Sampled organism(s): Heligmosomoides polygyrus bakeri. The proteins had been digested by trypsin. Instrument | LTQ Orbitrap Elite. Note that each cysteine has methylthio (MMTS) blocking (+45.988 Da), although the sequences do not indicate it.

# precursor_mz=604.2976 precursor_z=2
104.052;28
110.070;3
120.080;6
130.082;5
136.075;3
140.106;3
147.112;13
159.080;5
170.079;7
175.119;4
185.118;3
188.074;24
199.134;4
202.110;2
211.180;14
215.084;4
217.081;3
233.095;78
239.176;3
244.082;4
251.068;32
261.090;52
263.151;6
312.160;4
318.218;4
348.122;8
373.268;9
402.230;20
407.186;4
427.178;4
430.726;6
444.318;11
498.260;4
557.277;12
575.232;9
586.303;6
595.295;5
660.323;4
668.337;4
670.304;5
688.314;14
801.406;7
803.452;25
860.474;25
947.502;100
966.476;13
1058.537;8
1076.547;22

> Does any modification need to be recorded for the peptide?
None to report.

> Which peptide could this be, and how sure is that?
MESGPCLALIK
Match confidence: 0.99
Not ruled out: none

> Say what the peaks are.
y9 = 947.502; a2 = 233.095; b2 = 261.090; imm. M = 104.052; y8 = 860.474; y7 = 803.452; y10 = 1076.547; y7++ = 402.230; y1 = 147.112; y4 = 444.318; b3 = 348.122; y10-H2O = 1058.537; parent-H2O++ = 595.295; int. ES = 217.081

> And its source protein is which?
Tissue factor pathway inhibitor (A0A183GJ10), residues 33 to 43 (other genes whose proteins hold it: 1).

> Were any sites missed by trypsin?
Zero missed sites.

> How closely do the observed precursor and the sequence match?
Expected m/z 604.2978; deviation -0.4 ppm.